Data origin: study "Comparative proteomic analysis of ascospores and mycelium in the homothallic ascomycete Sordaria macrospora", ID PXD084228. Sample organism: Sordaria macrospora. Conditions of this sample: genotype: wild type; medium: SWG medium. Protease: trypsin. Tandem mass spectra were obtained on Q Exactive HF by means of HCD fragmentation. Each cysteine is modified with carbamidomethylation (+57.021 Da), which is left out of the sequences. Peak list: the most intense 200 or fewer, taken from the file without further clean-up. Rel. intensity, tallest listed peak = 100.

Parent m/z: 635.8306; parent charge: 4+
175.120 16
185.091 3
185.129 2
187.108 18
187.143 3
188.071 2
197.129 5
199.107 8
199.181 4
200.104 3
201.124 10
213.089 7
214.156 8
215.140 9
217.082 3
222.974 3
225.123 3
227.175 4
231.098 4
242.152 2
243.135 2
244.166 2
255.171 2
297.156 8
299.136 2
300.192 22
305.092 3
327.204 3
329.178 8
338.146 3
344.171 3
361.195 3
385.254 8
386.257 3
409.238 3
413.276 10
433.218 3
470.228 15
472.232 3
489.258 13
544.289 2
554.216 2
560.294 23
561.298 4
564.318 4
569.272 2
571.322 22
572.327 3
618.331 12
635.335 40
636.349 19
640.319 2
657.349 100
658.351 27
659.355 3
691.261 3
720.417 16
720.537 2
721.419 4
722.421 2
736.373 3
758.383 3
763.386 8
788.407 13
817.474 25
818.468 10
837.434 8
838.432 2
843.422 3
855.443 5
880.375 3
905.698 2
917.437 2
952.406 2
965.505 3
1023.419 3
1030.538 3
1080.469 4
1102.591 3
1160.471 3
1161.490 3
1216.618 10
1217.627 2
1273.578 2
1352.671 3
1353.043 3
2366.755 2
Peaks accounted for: 175.120 [y1], 361.195 [y2], 489.258 [y3], 560.294 [y4], 657.349 [y5], 329.178 [y5²⁺], 758.383 [y6], 855.443 [y7], 187.108 [b2], 300.192 [b3], 413.276 [b4], 965.505 [b9], 1102.591 [b10], 1216.618 [b11], 736.373 [b14²⁺], 843.422 [b16²⁺], 344.171 [y2-NH3], 472.232 [y3-NH3], 640.319 [y5-NH3], 837.434 [y7-H2O], 185.091 [DP-CO internal], 199.107 [PT internal], 199.181 [IL-CO internal], 200.104 [AQ internal], 213.089 [DP internal], 227.175 [IL internal], 297.156 [PAQ internal], 470.228 [PTGVD internal], 561.298 [y4 isotope], 658.351 [y5 isotope], 659.355 [y5 2nd isotope], 838.432 [y7-H2O isotope], 1217.627 [b11 isotope]
Candidate peptides: {"SVILLHACAHNPTGVDPTPAQWR": "very high, 99%"}
Chemical formula: C112H174N34O32S
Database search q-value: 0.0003
From protein: Aspartate aminotransferase (SMACR_01203, A0A8S8ZXZ0)
Precursor neutral mass: 2539.293 Da
Residues whose order the peaks leave open: S1-V2, L5-A9, P12-G14, V15-D16